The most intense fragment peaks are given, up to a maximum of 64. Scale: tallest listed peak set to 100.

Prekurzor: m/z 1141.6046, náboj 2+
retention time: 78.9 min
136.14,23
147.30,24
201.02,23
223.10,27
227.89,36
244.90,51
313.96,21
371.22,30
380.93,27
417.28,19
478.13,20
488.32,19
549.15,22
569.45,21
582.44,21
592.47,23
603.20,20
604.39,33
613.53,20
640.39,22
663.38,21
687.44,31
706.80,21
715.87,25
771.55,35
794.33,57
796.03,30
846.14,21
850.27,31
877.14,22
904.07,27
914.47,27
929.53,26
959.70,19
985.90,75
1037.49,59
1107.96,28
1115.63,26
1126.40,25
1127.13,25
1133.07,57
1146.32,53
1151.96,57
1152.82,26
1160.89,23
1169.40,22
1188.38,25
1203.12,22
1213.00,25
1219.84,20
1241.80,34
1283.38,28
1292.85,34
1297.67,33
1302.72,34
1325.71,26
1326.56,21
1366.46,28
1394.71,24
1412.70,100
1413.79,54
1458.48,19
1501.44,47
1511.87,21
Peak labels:
  549.15 y4
  914.47 y7
  1115.63 y10
  1325.71 y12
  663.38 y12(2+)
  1412.70 y13
  706.80 y13(2+)
  1511.87 y14
  850.27 y16(2+)
  985.90 y19(2+)
  640.39 b7
  771.55 b8
  1394.71 y13-H2O
  929.53 a10
  1133.07 precursor-H2O(2+)
  1326.56 y12 M+1
  1413.79 y13 M+1
Candidate: VVITGLGMVSPLGGSVEHTWSR (very likely, 90%)
Molecular formula: C101H164N28O30S
Precursor mass error: +2.5 ppm
Matched intensity: 31%
Backbone bonds with an ion: 9 of 21
Observed mass: 2281.195 Da
Residues the ladder does not order: V1-I3, T4-L6, P11-L12, G13-S15, V16-H18, T19-R22

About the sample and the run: The biological source of the sample is Methylorubrum extorquens PA1. Sample details: strain: PA1; material: bacterial cells. Digested with trypsin. Instrument = Orbitrap Fusion; fragmentation = HCD. Fragment m/z values are accurate only to about 0.5.